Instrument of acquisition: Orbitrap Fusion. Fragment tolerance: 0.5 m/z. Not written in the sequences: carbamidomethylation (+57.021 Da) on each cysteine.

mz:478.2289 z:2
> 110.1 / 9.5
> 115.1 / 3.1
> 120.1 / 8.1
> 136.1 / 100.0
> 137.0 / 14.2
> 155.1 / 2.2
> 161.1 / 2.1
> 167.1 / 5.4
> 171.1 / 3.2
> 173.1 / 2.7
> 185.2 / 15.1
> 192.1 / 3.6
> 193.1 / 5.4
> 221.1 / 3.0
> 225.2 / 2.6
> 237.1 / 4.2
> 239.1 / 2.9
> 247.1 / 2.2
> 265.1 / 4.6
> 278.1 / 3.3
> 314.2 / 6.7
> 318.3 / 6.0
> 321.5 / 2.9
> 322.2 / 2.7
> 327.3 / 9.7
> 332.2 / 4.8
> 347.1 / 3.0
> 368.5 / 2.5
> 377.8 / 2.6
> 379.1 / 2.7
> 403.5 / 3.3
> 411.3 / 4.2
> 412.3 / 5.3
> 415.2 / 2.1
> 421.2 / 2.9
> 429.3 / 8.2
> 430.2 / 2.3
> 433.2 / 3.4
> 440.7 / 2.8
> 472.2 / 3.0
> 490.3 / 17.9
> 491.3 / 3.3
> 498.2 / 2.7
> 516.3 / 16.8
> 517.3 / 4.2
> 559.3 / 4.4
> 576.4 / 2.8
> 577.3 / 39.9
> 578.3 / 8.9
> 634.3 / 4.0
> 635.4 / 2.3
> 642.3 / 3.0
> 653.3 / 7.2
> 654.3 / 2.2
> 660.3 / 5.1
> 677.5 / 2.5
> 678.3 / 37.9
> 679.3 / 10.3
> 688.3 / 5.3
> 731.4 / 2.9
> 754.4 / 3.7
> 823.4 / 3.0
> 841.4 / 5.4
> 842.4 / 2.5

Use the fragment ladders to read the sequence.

In neutral form, the 2+ precursor at m/z 478.2289 has a mass of 954.443 Da.

y ladder as read from the C-terminus, with water plus a proton (19.018) as the base:
y? 185.2: +166.2 = a gap, left open
y? 332.2: +147.0 = F
y? 433.2: +101.0 = T
y? 490.3: +57.1 = G
y? 577.3: +87.0 = S
y? 678.3: +101.0 = T
y? 841.4: +163.1 = Y
Last y ion to MH+: 114.1 = perhaps N, or G + G

Take a proton (1.007) as the start and read the b series from the N-terminus:
b? 115.1: +114.1 = perhaps N, or G + G
b? 278.1: +163.0 = Y
b? 379.1: +101.0 = T

From these steps alone: [114.1]YTSGTF[166.2].

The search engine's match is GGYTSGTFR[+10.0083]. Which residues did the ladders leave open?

114.1 Da is GG, whose residues add up to 114.043.
166.2 Da is R[+10.0083], whose residues add up to 166.109.
Calculated mass 954.443 Da; observed 954.443 Da.

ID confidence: 0.99
Peak annotations:
mz,ion
185.2,y1
332.2,y2
433.2,y3
490.3,y4
577.3,y5
678.3,y6
841.4,y7
115.1,b2
278.1,b3
379.1,b4
167.1,y1-H2O
314.2,y2-H2O
472.2,y4-H2O
559.3,y5-H2O
660.3,y6-H2O
823.4,y7-H2O
120.1,imm. F
136.1,imm. Y
491.3,y4 isotope
578.3,y5 isotope
679.3,y6 isotope
842.4,y7 isotope